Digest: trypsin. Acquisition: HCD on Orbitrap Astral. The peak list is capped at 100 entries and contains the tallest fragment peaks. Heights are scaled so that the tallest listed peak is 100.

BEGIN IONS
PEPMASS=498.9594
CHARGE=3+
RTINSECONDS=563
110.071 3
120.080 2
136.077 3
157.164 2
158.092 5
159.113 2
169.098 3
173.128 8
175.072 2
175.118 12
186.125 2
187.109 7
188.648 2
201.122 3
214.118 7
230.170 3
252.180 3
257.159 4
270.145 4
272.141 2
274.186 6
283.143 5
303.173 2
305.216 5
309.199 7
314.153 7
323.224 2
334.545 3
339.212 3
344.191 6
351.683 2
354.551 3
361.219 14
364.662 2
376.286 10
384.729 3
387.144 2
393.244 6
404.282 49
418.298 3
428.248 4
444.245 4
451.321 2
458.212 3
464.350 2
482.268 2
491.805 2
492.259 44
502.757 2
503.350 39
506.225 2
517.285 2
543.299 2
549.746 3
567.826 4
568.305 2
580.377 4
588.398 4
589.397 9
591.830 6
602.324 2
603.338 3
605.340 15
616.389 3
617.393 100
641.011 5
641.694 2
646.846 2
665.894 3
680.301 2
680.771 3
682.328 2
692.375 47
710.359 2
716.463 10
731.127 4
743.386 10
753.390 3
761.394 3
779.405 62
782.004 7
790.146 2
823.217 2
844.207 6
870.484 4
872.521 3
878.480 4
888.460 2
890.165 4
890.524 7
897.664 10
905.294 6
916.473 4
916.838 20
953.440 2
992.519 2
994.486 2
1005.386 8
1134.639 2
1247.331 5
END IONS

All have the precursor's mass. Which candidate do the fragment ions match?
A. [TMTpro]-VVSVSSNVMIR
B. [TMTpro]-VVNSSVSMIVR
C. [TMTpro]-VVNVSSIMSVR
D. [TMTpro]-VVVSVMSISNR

Candidate C: [TMTpro]-VVNVSSIMSVR. Counting the matched b and y ions gives 4 for A, 10 for B, 16 for C and 4 for D.

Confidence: 99%
Assignments:
ion	m/z
y(1)	175.118
y(2)	274.186
y(3)	361.219
y(4)	492.259
y(5)	605.340
y(5)++	303.173
y(6)	692.375
y(7)	779.405
y(8)	878.480
y(9)	992.519
b(1)	404.282
b(2)	503.350
b(3)	617.393
b(4)	716.463
b(6)	890.524
b(8)	1134.639
y(1)-NH3	158.092
y(2)-NH3	257.159
y(3)-NH3	344.191
y(7)-H2O	761.394
b(6)-H2O	872.521
a(1)	376.286
a(3)	589.397
int. SI-CO	173.128
int. SS	175.072
int. VN-CO	186.125
int. SI	201.122
int. VN	214.118